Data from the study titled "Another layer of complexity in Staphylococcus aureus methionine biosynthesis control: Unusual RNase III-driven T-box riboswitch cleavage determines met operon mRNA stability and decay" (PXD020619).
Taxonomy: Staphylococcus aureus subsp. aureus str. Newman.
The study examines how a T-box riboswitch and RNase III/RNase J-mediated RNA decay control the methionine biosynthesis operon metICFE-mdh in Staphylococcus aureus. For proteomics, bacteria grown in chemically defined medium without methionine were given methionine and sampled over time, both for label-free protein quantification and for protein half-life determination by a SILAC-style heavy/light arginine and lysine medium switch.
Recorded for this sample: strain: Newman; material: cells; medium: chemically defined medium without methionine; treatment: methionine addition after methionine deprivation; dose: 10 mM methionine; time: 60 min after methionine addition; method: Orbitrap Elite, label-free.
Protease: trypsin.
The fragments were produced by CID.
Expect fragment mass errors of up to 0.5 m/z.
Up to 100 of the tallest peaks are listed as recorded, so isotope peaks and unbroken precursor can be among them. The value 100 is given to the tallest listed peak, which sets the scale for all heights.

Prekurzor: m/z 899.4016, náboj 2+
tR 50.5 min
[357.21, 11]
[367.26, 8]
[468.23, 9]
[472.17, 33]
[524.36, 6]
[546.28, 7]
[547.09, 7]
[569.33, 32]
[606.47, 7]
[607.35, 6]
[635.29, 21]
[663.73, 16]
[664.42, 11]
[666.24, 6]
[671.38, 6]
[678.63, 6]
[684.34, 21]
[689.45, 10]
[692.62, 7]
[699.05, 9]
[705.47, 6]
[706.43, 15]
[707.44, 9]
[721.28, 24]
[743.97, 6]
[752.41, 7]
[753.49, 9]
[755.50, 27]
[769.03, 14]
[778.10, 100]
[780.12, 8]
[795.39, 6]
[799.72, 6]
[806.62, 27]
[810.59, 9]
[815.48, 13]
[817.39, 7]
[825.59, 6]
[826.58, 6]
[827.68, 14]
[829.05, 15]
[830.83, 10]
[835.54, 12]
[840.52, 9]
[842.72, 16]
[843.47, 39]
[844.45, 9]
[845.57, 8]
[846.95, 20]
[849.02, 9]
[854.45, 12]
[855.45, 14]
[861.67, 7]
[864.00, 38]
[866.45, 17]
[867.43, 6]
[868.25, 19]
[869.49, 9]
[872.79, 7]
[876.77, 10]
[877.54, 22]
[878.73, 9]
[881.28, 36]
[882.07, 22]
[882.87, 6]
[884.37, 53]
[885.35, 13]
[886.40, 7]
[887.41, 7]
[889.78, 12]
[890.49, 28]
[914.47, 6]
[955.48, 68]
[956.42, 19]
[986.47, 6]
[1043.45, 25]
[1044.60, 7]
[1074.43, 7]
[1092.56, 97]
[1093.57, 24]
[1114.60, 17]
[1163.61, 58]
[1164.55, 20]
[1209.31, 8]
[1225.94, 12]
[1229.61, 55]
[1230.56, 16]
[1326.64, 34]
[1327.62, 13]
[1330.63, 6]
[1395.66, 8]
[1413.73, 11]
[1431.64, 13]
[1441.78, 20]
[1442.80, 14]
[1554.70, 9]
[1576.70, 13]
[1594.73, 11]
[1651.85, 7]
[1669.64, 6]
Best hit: [+57.0215]-ADIDYAHAEADTTYGK (prob. 80%); or AD[+57.0215]IDYAHAEADTTYGK (prob. 5%)
Organism: Staphylococcus aureus
Fragment ions under the best match: 357.21: b3; 367.26: y3; 468.23: y4; 472.17: b4; 569.33: y5; 635.29: b5; 684.34: y6; 706.43: b6; 707.44: b6 M+1; 721.28: y13^2; 755.50: y7; 778.10: y14^2; 815.48: a7; 835.54: y15^2; 843.47: b7; 844.45: b7 M+1; 866.45: y8-H2O; 884.37: y8; 885.35: y8 M+1; 890.49: precursor-H2O^2; 914.47: b8; 955.48: y9; 956.42: y9 M+1; 1043.45: b9; 1044.60: b9 M+1; 1074.43: y10-H2O; 1092.56: y10; 1093.57: y10 M+1; 1114.60: b10; 1163.61: y11; 1164.55: y11 M+1; 1229.61: b11; 1230.56: b11 M+1; 1326.64: y12; 1327.62: y12 M+1; 1330.63: b12; 1431.64: b13; 1441.78: y13; 1442.80: y13 M+1; 1554.70: y14; 1576.70: b14-H2O; 1594.73: b14; 1669.64: y15